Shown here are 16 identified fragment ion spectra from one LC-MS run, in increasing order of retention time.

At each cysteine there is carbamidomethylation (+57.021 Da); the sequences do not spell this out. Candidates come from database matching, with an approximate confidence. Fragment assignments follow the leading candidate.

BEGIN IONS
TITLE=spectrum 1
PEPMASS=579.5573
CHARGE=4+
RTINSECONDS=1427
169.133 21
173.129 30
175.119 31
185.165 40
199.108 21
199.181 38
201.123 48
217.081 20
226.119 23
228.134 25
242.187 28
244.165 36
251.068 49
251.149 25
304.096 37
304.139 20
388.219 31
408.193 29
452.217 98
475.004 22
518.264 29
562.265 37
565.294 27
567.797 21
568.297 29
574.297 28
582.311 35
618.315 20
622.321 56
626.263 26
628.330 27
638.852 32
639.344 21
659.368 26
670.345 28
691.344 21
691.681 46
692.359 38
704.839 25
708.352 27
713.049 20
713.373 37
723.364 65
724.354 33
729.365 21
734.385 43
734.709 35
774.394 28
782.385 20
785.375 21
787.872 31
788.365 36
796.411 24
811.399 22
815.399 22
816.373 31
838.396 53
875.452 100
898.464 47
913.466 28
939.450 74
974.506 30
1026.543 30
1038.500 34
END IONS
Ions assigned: 228.134 int(GIG) | 242.187 b2 | 388.219 y4-CH4SO | 452.217 y4 | 565.294 y5 | 622.321 y6 | 638.852 b11(2+) | 659.368 y7-CH4SO | 691.681 y19(3+) | 692.359 y13-H2O(2+) | 723.364 y7 | 734.385 y20(3+) | 774.394 y8-CH4SO | 796.411 b14(2+) | 838.396 y8 | 875.452 b16(2+) | 913.466 b8 | 939.450 y9 | 974.506 y10-CH4SO | 1026.543 b9 | 1038.500 y10
ID: IKADKENNILHVTDTGIGM(+15.99)TK with an M+1 precursor
Probability correct: 98%
Molecular formula: C98H168N28O34S | Theoretical neutral mass: 2313.1998 Da | Neutral mass: 2314.200 Da (M+1 peak)

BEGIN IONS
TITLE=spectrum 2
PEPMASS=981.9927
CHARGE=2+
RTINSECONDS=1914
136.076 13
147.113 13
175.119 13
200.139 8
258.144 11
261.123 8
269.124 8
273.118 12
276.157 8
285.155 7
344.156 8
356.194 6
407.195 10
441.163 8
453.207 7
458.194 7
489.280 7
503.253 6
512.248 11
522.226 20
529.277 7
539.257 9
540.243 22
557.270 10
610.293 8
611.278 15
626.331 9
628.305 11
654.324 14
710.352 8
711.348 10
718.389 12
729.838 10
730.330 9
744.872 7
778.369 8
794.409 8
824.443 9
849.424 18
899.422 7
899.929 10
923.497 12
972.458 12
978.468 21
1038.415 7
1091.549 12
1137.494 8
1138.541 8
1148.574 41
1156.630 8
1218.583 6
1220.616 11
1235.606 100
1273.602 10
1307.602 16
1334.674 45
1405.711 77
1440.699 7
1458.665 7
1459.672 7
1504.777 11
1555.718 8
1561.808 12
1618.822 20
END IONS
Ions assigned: 175.119 y1 | 258.144 int(AVS) | 273.118 b3 | 285.155 int(AGGV) | 344.156 b4 | 489.280 y4 | 539.257 b7-H2O | 540.243 b7-NH3 | 557.270 b7 | 610.293 b8-H2O | 611.278 b8-NH3 | 628.305 b8 | 710.352 b9-NH3 | 718.389 y6 | 849.424 y7 | 978.468 y8 | 1091.549 y9 | 1148.574 y10 | 1218.583 y11-NH3 | 1235.606 y11 | 1334.674 y12 | 1405.711 y13 | 1504.777 y14 | 1561.808 y15 | 1618.822 y16
ID: ASNAGGVAVSGLEMTQNSLR with an M+1 precursor
Probability correct: 99%
Molecular formula: C79H136N26O30S | Theoretical neutral mass: 1960.9636 Da | Neutral mass: 1961.971 Da (M+1 peak)

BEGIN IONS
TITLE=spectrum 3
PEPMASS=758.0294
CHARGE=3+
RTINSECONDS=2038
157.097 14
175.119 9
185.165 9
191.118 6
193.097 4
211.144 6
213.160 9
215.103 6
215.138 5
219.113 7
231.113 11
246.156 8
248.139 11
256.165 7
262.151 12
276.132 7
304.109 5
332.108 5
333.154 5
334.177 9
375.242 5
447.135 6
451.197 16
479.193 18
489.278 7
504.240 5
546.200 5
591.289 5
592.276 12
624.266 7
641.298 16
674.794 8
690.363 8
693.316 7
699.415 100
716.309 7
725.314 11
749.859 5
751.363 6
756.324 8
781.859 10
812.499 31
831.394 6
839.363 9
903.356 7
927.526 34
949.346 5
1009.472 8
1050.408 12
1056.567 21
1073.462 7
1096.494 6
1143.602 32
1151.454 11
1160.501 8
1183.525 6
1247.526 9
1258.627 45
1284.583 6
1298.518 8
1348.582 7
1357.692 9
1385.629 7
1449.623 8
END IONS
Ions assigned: 175.119 y1 | 246.156 y2 | 248.139 a2 | 276.132 b2 | 333.154 b3 | 334.177 int(GYL) | 479.193 b4-NH3 | 504.240 y4 | 591.289 b5-H2O | 592.276 b5-NH3 | 624.266 y11(2+) | 641.298 y5 | 674.794 y12(2+) | 690.363 b6-H2O | 693.316 y13-CH4SO(2+) | 716.309 y13-H2O(2+) | 725.314 y13(2+) | 749.859 y14-CH4SO(2+) | 751.363 prec-H2O(3+) | 756.324 y6 | 781.859 y14(2+) | 831.394 y15(2+) | 839.363 y7-CH4SO | 903.356 y7 | 1009.472 y9-CH4SO | 1073.462 y9 | 1096.494 y10-CH4SO | 1160.501 y10 | 1183.525 y11-CH4SO | 1247.526 y11 | 1284.583 y12-CH4SO | 1348.582 y12 | 1385.629 y13-CH4SO | 1449.623 y13
ID: QFGYLVITTSSGIM(+15.99)DHEEAR with an M+2 precursor
Probability correct: 99%
Molecular formula: C98H152N26O34S | Theoretical neutral mass: 2269.0685 Da | Neutral mass: 2271.066 Da (M+2 peak)

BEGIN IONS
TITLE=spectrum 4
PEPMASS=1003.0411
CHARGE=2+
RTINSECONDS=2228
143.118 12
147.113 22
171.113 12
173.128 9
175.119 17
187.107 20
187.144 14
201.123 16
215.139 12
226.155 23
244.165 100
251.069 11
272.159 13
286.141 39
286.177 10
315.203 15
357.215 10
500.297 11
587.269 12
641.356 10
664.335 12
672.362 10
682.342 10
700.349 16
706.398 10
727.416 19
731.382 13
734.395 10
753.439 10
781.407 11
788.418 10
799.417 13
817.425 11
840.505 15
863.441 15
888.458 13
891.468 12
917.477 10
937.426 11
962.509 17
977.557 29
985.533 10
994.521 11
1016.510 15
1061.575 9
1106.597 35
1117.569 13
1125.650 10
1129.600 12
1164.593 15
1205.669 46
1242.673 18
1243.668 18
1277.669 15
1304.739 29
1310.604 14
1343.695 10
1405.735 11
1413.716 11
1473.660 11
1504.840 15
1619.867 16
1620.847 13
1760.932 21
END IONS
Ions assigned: 143.118 a2 | 147.113 y1 | 171.113 b2 | 173.128 int(SL-CO) | 201.123 int(SL) | 226.155 y2-H2O | 244.165 y2 | 286.141 b3 | 315.203 y3 | 587.269 b6 | 672.362 a7 | 682.342 b7-H2O | 700.349 b7 | 727.416 y7 | 781.407 b8-H2O | 799.417 b8 | 840.505 y8 | 917.477 y17(2+) | 977.557 y9 | 1106.597 y10 | 1164.593 b11 | 1205.669 y11 | 1277.669 b12 | 1304.739 y12 | 1405.735 b13 | 1504.840 y14 | 1619.867 y15 | 1760.932 b17
ID: GLDVDSLVVEHIQVNAAPK with an M+1 precursor
Probability correct: 99%
Molecular formula: C88H146N24O29 | Theoretical neutral mass: 2003.0688 Da | Neutral mass: 2004.068 Da (M+1 peak)

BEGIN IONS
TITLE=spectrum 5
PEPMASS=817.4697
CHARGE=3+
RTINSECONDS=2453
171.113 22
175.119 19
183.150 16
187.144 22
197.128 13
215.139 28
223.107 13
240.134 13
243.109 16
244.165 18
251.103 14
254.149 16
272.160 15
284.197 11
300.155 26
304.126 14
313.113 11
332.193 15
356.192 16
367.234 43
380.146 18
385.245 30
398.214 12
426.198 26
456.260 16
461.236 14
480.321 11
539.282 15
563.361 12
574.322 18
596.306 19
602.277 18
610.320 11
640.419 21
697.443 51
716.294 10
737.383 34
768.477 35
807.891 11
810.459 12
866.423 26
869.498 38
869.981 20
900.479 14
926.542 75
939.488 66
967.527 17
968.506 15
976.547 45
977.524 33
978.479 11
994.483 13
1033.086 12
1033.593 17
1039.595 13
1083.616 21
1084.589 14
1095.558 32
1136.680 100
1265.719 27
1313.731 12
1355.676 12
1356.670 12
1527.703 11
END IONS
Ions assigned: 171.113 b2 | 175.119 y1 | 254.149 int(GIT-H2O) | 272.160 int(GIT) | 284.197 b3 | 367.234 b4-H2O | 385.245 b4 | 480.321 b5-H2O | 640.419 y6 | 697.443 y7 | 768.477 y8 | 926.542 y10 | 976.547 y19(2+) | 1033.086 y20(2+) | 1033.593 y20(2+) isotope | 1083.616 y21(2+) | 1136.680 y12 | 1265.719 y13 | 1313.731 b12
ID: LGITITISQEKEPLGTAGPLALAR with an M+1 precursor
Probability correct: 90%
Molecular formula: C109H189N29O34 | Theoretical neutral mass: 2448.3952 Da | Neutral mass: 2449.387 Da (M+1 peak)

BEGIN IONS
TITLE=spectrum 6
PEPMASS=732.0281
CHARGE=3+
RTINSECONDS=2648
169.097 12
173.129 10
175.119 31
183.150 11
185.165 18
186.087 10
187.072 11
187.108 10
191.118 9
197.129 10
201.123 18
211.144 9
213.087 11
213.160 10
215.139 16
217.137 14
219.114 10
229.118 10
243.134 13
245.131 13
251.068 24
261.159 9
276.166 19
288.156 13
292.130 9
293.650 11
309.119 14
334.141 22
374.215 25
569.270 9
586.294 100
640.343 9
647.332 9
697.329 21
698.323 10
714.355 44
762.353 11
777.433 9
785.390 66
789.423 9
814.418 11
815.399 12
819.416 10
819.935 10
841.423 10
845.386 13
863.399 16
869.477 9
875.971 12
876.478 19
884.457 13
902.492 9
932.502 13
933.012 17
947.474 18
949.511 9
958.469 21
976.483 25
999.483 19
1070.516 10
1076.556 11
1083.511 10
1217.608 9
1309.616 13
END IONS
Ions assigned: 175.119 y1 | 185.165 int(LV-CO) | 187.072 int(AD) | 191.118 int(FA-CO) | 197.129 int(TI-H2O) | 213.087 int(PD) | 213.160 int(LV) | 215.139 int(TI) | 217.137 a2 | 219.114 int(FA) | 245.131 b2 | 261.159 int(IF) | 293.650 y5(2+) | 334.141 int(FAD) | 374.215 y3 | 569.270 y5-NH3 | 586.294 y5 | 647.332 b6 | 697.329 y6-NH3 | 714.355 y6 | 762.353 b7 | 785.390 y7 | 845.386 b8-H2O | 863.399 b8 | 884.457 y8 | 958.469 b9-H2O | 976.483 b9 | 999.483 y9 | 1070.516 y10 | 1309.616 b12
ID: MLVGM(+15.99)VDTIFADVAQPDQAR with an M+1 precursor
Probability correct: 95%
Molecular formula: C94H153N25O31S2 | Theoretical neutral mass: 2192.0606 Da | Neutral mass: 2193.062 Da (M+1 peak)

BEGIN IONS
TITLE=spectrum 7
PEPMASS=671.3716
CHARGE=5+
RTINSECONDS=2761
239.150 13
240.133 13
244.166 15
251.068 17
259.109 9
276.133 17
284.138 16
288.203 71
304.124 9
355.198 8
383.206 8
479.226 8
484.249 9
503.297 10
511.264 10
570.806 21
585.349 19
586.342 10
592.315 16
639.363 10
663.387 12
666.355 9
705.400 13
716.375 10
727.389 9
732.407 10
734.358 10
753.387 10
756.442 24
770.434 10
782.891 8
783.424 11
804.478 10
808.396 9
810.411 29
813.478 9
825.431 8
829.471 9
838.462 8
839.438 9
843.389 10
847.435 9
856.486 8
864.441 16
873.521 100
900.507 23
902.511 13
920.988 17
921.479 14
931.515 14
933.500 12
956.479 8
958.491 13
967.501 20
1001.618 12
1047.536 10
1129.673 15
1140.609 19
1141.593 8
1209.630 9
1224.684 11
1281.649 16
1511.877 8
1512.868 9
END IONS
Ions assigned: 259.109 b2-NH3 | 276.133 b2 | 288.203 y2 | 355.198 int(KPE) | 383.206 int(PWV) | 511.264 int(PWVQ) | 639.363 b6-H2O | 663.387 y5 | 734.358 b14(2+) | 756.442 y12(2+) | 770.434 y19(3+) | 804.478 y13-NH3(2+) | 856.486 y7-NH3 | 864.441 b16(2+) | 873.521 y7 | 920.988 b17(2+) | 931.515 y24(3+) | 1001.618 y8 | 1129.673 y9 | 1511.877 y12 | 1512.868 y12 isotope
ID: FQGVKPEVTGEGTHFLIPWVQKPIIFDIR with an M+1 precursor
Probability correct: 90%
Molecular formula: C160H243N39O40 | Theoretical neutral mass: 3350.8180 Da | Neutral mass: 3351.822 Da (M+1 peak)

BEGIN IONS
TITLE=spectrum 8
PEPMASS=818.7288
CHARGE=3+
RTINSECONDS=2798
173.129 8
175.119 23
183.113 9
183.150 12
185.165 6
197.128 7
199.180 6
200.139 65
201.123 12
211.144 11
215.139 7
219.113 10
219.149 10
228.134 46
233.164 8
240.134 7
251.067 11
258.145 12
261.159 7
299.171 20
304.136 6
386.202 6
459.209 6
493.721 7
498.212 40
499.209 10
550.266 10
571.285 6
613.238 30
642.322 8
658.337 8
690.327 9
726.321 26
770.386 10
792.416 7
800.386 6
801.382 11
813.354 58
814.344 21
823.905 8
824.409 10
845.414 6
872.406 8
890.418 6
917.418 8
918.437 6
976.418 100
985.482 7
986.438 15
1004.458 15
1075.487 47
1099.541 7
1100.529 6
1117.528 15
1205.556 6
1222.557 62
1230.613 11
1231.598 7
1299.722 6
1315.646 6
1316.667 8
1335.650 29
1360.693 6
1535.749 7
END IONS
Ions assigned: 173.129 int(SL-CO) | 175.119 y1 | 183.113 int(SL-H2O) | 200.139 a2 | 201.123 int(SL) | 228.134 b2 | 233.164 int(LF-CO) | 261.159 int(LF) | 299.171 b3 | 386.202 b4 | 498.212 y3 | 571.285 b7 | 613.238 y4 | 642.322 b8 | 726.321 y5 | 770.386 b10 | 813.354 y6 | 917.418 b11 | 976.418 y7 | 986.438 b12-H2O | 1075.487 y8 | 1117.528 b13 | 1222.557 y9 | 1230.613 b14 | 1335.650 y10 | 1535.749 y12
ID: NIASGGAAGAM(+15.99)SLLFVYSLDYCR with an M+2 precursor
Probability correct: 99%
Molecular formula: C107H166N28O34S2 | Theoretical neutral mass: 2451.1563 Da | Neutral mass: 2453.165 Da (M+2 peak)

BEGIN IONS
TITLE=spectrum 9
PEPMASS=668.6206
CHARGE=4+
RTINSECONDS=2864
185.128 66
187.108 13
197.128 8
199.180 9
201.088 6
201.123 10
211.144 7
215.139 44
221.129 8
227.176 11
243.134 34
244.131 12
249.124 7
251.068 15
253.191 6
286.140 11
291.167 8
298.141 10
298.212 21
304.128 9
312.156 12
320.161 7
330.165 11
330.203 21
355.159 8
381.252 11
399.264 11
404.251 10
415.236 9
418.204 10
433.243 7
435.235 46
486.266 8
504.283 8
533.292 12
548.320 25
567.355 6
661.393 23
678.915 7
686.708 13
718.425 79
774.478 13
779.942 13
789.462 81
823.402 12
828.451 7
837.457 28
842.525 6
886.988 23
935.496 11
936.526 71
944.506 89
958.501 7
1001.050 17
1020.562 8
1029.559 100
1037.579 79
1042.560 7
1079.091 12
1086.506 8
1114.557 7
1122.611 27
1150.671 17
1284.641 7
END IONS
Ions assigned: 185.128 b2 | 187.108 y2-NH3 | 244.131 int(SVG) | 286.140 int(GID) | 291.167 y3 | 298.212 b3 | 312.156 int(LES-H2O) | 330.165 int(LES) | 404.251 y4 | 533.292 y5 | 661.393 y6 | 678.915 y12(2+) | 686.708 y19(3+) | 774.478 y7 | 779.942 y14(2+) | 828.451 y15-H2O(2+) | 837.457 y15(2+) | 886.988 y16(2+) | 935.496 y17-H2O(2+) | 944.506 y17(2+) | 1001.050 y18(2+) | 1020.562 y19-H2O(2+) | 1029.559 y19(2+) | 1079.091 y20(2+) | 1122.611 y21(2+)
ID: AILESVGIDVDSDRLDVVIKELSGK with an M+1 precursor
Probability correct: 99%
Molecular formula: C116H200N30O41 | Theoretical neutral mass: 2669.4487 Da | Neutral mass: 2670.453 Da (M+1 peak)

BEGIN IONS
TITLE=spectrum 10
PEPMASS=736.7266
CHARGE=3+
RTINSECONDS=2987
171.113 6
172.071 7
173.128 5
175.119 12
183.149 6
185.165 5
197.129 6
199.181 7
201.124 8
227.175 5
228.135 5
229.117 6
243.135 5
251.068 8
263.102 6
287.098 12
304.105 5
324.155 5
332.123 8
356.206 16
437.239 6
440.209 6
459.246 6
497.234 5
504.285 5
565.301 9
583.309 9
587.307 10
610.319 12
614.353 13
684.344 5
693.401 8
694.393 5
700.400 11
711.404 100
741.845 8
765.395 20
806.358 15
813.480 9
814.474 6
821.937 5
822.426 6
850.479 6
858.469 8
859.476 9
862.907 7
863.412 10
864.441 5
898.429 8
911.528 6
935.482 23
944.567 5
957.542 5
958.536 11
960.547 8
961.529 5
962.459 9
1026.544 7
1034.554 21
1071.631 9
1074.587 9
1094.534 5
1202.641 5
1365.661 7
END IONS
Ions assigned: 171.113 b2 | 228.135 int(GGL) | 324.155 int(PPE) | 356.206 y6(2+) | 437.239 int(LPPE) | 565.301 int(PPELQ) | 587.307 y10(2+) | 610.319 b7 | 614.353 y5 | 693.401 y6-H2O | 711.404 y6 | 911.528 y8 | 935.482 b10 | 1026.544 y9 | 1034.554 b11 | 1365.661 b14-H2O
ID: LGPGGLDPVEVFDSLPPELQK with an M+1 precursor
Probability correct: 90%
Molecular formula: C101H159N23O32 | Theoretical neutral mass: 2206.1522 Da | Neutral mass: 2207.158 Da (M+1 peak)

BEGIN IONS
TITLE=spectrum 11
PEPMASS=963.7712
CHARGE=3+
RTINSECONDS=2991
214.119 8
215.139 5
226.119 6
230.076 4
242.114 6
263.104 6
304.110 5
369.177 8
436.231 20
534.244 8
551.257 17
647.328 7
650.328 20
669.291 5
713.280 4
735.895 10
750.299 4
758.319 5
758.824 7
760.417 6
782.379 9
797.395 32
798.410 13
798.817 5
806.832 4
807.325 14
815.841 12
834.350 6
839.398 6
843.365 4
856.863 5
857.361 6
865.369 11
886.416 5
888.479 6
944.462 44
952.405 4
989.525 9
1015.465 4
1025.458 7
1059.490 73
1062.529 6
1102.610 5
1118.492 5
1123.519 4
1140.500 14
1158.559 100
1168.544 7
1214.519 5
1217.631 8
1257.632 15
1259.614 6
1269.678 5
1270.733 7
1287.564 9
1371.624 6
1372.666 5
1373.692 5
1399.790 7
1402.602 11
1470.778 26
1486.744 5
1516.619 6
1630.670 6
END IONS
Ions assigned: 214.119 int(NV) | 230.076 int(DN) | 242.114 b3-H2O | 263.104 int(DF) | 436.231 y3 | 551.257 y4 | 650.328 y5 | 669.291 b7 | 750.299 b15-NH3(2+) | 758.824 b15(2+) | 782.379 b8 | 797.395 y6 | 806.832 b16-H2O(2+) | 807.325 b16-NH3(2+) | 815.841 b16(2+) | 839.398 b9 | 856.863 b17-NH3(2+) | 857.361 b17-NH3(2+) isotope | 865.369 b17(2+) | 944.462 y7 | 1025.458 b11 | 1059.490 y8 | 1140.500 b12 | 1158.559 y9 | 1257.632 y10 | 1287.564 b13 | 1402.602 b14 | 1516.619 b15 | 1630.670 b16
ID: STAGNTHLGGEDFDNNVVDFFVDNFR with an M+2 precursor
Probability correct: 99%
Molecular formula: C126H179N35O44 | Theoretical neutral mass: 2886.2845 Da | Neutral mass: 2888.292 Da (M+2 peak)

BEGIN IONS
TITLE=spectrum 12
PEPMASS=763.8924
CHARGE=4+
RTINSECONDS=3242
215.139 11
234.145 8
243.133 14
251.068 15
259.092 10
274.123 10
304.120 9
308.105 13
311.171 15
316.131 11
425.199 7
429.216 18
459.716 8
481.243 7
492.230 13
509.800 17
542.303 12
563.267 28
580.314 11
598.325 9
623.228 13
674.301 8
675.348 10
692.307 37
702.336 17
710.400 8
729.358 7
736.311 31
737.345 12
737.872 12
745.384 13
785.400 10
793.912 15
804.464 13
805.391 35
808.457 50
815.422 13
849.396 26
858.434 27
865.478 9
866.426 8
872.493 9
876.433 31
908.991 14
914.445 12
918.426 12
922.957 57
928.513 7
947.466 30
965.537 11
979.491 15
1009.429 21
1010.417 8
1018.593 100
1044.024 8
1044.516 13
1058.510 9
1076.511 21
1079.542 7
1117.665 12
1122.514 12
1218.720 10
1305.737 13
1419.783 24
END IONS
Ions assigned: 308.105 b2 | 311.171 int(NPV) | 316.131 int(PM(+15.99)A) | 429.216 int(PM(+15.99)AI) | 509.800 y9(2+) | 542.303 int(PM(+15.99)AII) | 623.228 b5 | 702.336 int(PM(+15.99)AIIC) | 710.400 y13(2+) | 736.311 b6 | 785.400 b7-CH4SO | 808.457 y7 | 849.396 b7 | 865.478 y16(2+) | 908.991 y17(2+) | 965.537 y18(2+) | 1009.429 b8 | 1018.593 y9 | 1058.510 b9-CH4SO | 1117.665 y10 | 1122.514 b9 | 1218.720 y11 | 1305.737 y12 | 1419.783 y13
ID: FCPM(+15.99)AIICIISNPVNSTVPIASEVFKK with an M+1 precursor
Probability correct: 85%
Other possibilities: FCP(+15.99)MAIICIISNPVNSTVPIASEVFKK with an M+1 precursor [5%]
Molecular formula: C137H223N33O39S3 | Theoretical neutral mass: 3050.5643 Da | Neutral mass: 3051.540 Da (M+1 peak)

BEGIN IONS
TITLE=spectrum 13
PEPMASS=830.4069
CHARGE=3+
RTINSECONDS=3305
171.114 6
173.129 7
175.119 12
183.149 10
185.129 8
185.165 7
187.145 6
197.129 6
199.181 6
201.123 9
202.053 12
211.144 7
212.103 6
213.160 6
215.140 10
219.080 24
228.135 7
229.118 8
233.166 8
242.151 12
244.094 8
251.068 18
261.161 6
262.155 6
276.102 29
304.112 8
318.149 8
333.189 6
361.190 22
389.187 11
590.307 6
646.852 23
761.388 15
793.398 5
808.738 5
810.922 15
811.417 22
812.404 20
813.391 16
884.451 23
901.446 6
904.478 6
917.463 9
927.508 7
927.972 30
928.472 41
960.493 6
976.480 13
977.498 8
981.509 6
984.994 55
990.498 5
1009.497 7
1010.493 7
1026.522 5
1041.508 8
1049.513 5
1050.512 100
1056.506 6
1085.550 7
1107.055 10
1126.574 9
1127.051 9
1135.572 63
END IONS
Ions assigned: 171.114 int(GI) | 175.119 y1 | 185.129 int(IA) | 201.123 int(DI-CO) | 212.103 b3-CH4SO | 219.080 b2 | 229.118 int(DI) | 233.166 int(IF-CO) | 261.161 int(IF) | 276.102 b3 | 318.149 int(M(+15.99)GI) | 333.189 y3 | 361.190 a4 | 389.187 b4 | 590.307 y10(2+) | 646.852 y11(2+) | 761.388 y13(2+) | 808.738 prec-CH4SO(3+) | 810.922 y14(2+) | 811.417 y14(2+) isotope | 884.451 y15(2+) | 927.972 y16(2+) | 928.472 y16(2+) isotope | 976.480 y17-NH3(2+) | 984.994 y17(2+) | 1041.508 y18-H2O(2+) | 1050.512 y18(2+) | 1107.055 y19(2+) | 1127.051 y20-NH3(2+) | 1135.572 y20(2+)
ID: AM(+15.99)GIMNSFVNDIFERIATEASR with an M+1 precursor
Probability correct: 99%
Molecular formula: C106H170N30O35S2 | Theoretical neutral mass: 2487.1886 Da | Neutral mass: 2488.199 Da (M+1 peak)

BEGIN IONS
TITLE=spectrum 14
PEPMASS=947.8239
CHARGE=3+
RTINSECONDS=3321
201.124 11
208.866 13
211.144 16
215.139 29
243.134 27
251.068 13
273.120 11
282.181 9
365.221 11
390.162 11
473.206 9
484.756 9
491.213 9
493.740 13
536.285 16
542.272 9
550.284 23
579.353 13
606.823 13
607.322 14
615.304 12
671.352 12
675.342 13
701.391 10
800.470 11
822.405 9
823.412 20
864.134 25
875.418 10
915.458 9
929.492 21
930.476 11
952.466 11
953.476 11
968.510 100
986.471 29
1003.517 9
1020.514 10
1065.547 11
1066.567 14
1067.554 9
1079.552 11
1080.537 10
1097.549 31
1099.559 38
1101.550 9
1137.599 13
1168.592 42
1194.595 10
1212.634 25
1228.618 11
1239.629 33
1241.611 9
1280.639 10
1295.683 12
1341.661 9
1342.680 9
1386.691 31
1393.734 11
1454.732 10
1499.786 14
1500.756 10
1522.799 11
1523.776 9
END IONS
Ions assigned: 215.139 a2 | 243.134 b2 | 365.221 y3 | 484.756 y8(2+) | 491.213 int(PYET) | 579.353 y5 | 671.352 b11(2+) | 968.510 y8 | 1065.547 b9 | 1079.552 y9-H2O | 1080.537 y9-NH3 | 1097.549 y9 | 1168.592 y10 | 1228.618 b10 | 1239.629 y11 | 1341.661 b11 | 1386.691 y12 | 1499.786 y13
ID: IEPPDKAWQYLLFAAEPYETIAFK with an M+1 precursor
Probability correct: 90%
Molecular formula: C138H198N28O37 | Theoretical neutral mass: 2839.4473 Da | Neutral mass: 2840.450 Da (M+1 peak)

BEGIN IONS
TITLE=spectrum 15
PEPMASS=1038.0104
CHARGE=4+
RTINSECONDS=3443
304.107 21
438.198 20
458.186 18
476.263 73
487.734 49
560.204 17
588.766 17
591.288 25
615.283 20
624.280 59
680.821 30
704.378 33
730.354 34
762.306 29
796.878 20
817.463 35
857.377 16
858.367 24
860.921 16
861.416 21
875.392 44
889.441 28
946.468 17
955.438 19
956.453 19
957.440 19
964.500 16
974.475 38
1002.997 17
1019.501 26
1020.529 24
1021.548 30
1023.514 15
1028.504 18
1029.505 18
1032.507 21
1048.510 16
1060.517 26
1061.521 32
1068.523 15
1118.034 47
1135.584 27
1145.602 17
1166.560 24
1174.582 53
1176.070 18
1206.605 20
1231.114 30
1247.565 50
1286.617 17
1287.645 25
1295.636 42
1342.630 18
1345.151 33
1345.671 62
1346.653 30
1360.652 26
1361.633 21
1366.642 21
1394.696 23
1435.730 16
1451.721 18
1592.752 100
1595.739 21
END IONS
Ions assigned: 458.186 int(IDDN) | 476.263 y4 | 560.204 b5-NH3 | 591.288 y5 | 704.378 y6 | 762.306 b7 | 796.878 y14(2+) | 817.463 y7 | 857.377 b8-H2O | 858.367 b8-NH3 | 860.921 y15(2+) | 861.416 y15(2+) isotope | 875.392 b8 | 889.441 y16(2+) | 946.468 a9 | 956.453 b9-H2O | 957.440 b9-NH3 | 974.475 b9 | 1002.997 y18(2+) | 1021.548 y9 | 1060.517 y19(2+) | 1118.034 y20(2+) | 1135.584 y10 | 1174.582 y21(2+) | 1206.605 y11 | 1231.114 y22(2+) | 1247.565 b12 | 1286.617 y23-H2O(2+) | 1295.636 y23(2+) | 1342.630 b13-H2O | 1345.151 y24(2+) | 1360.652 b13 | 1366.642 y12 | 1394.696 y25(2+) | 1592.752 y14
ID: QVM(+15.99)DSGQLVSDALVVELIDDNLGKPECANGFLLDGFPR with an M+1 precursor
Probability correct: 99%
Molecular formula: C180H287N47O61S2 | Theoretical neutral mass: 4147.0242 Da | Neutral mass: 4148.012 Da (M+1 peak)

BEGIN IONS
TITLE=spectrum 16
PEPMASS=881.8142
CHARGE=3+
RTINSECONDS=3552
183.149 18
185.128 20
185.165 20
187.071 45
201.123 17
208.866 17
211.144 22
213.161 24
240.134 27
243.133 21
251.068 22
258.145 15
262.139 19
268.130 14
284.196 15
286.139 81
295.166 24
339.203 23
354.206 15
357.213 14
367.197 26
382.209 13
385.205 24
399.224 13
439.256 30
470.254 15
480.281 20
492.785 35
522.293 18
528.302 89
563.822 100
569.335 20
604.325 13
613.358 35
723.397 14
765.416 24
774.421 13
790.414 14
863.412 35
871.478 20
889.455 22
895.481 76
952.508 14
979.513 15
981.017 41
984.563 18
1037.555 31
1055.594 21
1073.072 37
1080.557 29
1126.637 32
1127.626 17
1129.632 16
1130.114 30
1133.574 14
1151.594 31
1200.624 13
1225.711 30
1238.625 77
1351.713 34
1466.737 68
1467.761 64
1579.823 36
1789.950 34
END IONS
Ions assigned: 183.149 int(PL-CO) | 185.128 int(LA) | 185.165 int(VL-CO) | 187.071 b2 | 201.123 int(IS) | 211.144 int(PL) | 213.161 int(VL) | 258.145 a3 | 262.139 y2 | 268.130 b3-H2O | 284.196 int(VLA) | 286.139 b3 | 357.213 y3-H2O | 367.197 b4-H2O | 382.209 int(LGNP) | 385.205 b4 | 439.256 int(PLLD) | 480.281 b5-H2O | 522.293 y4 | 569.335 b6 | 765.416 y6 | 790.414 y14(2+) | 863.412 y7-NH3 | 895.481 y16(2+) | 952.508 y17(2+) | 979.513 y8 | 981.017 y18(2+) | 1037.555 y19(2+) | 1073.072 y20(2+) | 1080.557 y9 | 1129.632 y21(2+) | 1133.574 y10-H2O | 1151.594 y10 | 1238.625 y11 | 1351.713 y12 | 1466.737 y13 | 1579.823 y14 | 1789.950 y16
ID: EGVVLALGNPLLDISATVDKDFLDK with an M+1 precursor
Probability correct: 99%
Molecular formula: C119H196N28O39 | Theoretical neutral mass: 2641.4214 Da | Neutral mass: 2642.421 Da (M+1 peak)

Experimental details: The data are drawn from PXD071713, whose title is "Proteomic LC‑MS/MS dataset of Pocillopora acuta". Taxonomy: Pocillopora acuta. The study asks which coral proteins change at the onset of metamorphosis, from swimming planula to the metamorphosis-committed settler (stage 4). Pools of larvae from distinct brooding Pocillopora acuta parent colonies were sampled at both stages to consider maternal carry-over effects. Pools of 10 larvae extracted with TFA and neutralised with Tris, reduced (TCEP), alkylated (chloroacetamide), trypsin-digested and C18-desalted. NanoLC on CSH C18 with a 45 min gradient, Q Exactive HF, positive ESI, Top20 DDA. Digest: trypsin. Instrument = Q Exactive HF; fragmentation = HCD.